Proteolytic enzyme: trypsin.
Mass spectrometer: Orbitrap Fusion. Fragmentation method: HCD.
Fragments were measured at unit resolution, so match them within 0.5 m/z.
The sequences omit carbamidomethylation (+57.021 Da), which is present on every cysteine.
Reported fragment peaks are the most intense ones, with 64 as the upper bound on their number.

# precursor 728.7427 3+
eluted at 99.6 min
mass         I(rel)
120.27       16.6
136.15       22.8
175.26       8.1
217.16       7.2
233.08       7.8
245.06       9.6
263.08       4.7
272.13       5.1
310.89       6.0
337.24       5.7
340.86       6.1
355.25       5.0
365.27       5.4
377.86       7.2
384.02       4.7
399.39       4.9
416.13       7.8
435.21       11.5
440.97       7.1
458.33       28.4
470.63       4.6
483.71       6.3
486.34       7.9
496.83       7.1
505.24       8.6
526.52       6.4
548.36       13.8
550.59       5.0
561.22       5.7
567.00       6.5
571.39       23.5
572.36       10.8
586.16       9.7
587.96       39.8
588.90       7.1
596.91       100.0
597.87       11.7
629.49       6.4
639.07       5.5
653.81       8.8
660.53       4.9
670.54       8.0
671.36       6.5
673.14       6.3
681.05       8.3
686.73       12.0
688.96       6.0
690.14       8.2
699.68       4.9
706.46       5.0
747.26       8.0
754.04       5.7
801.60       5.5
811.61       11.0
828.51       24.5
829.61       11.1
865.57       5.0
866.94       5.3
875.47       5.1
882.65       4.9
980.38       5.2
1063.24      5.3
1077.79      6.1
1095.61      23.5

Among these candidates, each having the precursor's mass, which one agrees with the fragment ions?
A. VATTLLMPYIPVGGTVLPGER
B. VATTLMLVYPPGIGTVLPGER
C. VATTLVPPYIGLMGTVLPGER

Answer: B

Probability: 99%
Ion assignments:
mz,ion
175.26,y1 +R
458.33,y4 +PGE
571.39,y5 +L
670.54,y6 +V
828.51,y8 +GT
1095.61,y11 +PGI
548.36,y11²⁺
596.91,y12²⁺ +P
272.13,b3 +VAT
486.34,b5 +TL
587.96,y12-H2O²⁺
355.25,b4-H2O
801.60,a8
811.61,b8-H2O or y8-NH3
136.15,Imm-Y
572.36,y5 isotope